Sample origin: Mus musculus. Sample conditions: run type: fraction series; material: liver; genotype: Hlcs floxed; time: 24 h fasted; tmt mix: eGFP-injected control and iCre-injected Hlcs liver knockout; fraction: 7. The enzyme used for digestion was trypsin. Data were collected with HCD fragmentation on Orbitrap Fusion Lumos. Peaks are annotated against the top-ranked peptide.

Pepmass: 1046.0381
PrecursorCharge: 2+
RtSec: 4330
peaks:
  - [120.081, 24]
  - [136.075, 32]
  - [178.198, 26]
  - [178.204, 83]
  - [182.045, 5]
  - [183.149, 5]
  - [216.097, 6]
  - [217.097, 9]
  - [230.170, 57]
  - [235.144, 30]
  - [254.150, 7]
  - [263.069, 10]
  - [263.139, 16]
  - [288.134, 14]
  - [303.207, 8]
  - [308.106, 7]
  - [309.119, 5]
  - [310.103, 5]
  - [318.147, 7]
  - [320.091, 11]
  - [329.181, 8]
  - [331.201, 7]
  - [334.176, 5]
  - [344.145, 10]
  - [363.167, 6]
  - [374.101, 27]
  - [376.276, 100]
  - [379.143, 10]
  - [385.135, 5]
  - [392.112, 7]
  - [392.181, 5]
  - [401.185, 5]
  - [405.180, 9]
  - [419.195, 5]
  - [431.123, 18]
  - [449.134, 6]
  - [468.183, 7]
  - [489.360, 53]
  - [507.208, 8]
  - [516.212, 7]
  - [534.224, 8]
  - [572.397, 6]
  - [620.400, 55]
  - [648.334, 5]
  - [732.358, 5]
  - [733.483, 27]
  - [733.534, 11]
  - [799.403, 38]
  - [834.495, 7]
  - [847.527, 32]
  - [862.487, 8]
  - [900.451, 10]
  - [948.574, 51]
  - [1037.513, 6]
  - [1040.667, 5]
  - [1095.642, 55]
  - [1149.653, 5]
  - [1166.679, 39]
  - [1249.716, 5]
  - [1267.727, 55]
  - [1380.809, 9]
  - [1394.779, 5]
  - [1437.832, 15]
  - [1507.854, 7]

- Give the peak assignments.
  376.28 y1 +K(tmt), 489.36 y2 +I, 620.40 y3 +M, 733.48 y4 +L, 847.53 y5 +N, 948.57 y6 +T, 1095.64 y7 +F, 1166.68 y8 +A, 1267.73 y9 +T, 1380.81 y10 +L, 1437.83 y11 +G, 263.14 b2 +YV, 392.18 b3 +E, 507.21 b4 +D, 1149.65 y8-NH3, 1249.72 y9-H2O, 235.14 a2, 216.10 int TN, 263.07 int DM(ox), 318.15 int M(ox)GL, 320.09 int DM(ox)G, 329.18 int TNL, 344.15 int VED, 363.17 int FTN, 374.10 int EDM(ox)-H2O, 392.11 int EDM(ox), 419.20 int M(ox)GLT, 449.13 int EDM(ox)G, 120.08 immonium F, 136.08 immonium Y, 230.17 whole tag

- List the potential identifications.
  YVEDM(ox)GLTAFTNLMIK(tmt)
Estimated confidence: very strong

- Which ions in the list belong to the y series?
  y1, y2, y3, y4, y5, y6, y7, y8, y9, y10 and y11.